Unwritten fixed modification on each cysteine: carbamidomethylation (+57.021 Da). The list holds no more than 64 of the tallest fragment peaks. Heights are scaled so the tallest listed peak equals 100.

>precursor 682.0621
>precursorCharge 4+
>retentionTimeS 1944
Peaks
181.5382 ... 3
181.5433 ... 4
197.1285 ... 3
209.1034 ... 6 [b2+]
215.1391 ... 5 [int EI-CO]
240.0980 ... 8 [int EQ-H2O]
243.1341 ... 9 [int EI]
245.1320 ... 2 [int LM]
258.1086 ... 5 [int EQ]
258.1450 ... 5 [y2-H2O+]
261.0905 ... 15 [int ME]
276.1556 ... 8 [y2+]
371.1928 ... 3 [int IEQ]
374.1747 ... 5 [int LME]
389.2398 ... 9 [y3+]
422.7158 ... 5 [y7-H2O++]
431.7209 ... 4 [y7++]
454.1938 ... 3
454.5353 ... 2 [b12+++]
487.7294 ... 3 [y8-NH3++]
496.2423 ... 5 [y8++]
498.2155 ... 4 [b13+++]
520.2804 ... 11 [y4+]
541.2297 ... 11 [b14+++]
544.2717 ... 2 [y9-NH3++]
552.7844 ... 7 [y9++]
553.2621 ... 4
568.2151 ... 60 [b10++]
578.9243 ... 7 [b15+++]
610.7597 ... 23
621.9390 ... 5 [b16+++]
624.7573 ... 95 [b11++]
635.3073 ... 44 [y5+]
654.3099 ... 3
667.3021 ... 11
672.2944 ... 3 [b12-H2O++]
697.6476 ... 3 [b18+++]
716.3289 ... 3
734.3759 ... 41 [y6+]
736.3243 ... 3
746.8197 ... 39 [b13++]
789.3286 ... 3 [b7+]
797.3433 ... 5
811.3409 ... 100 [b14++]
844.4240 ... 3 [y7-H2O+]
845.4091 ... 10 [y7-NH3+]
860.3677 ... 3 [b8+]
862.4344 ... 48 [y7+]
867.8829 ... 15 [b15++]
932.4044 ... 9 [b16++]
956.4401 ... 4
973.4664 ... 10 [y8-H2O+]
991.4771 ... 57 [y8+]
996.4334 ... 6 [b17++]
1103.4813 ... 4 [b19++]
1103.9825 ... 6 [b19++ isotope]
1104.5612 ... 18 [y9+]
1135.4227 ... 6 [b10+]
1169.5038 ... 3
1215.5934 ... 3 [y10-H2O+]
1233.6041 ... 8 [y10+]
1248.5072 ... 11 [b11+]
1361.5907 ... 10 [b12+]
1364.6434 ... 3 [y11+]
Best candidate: AHNAEHEACDLLMEIEQVDMLEK 0.99
Chemical formula: C113H181N31O41S3
Calculated monoisotopic mass: 2724.2193 Da
Precursor error: -0.0 ppm
Explained intensity: 91%
Backbone bonds with an ion: 15 of 22
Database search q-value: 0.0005
Measured neutral mass: 2724.219 Da
Termini: one end was not made by the enzyme

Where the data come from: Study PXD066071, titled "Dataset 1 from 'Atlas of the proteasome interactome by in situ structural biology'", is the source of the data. Taxonomy: Homo sapiens. Sample details: treatment: in situ SDA crosslinking with UV; fraction: SEC fraction 5. Digestion protease: trypsin. What were the spectra measured on? Orbitrap Eclipse.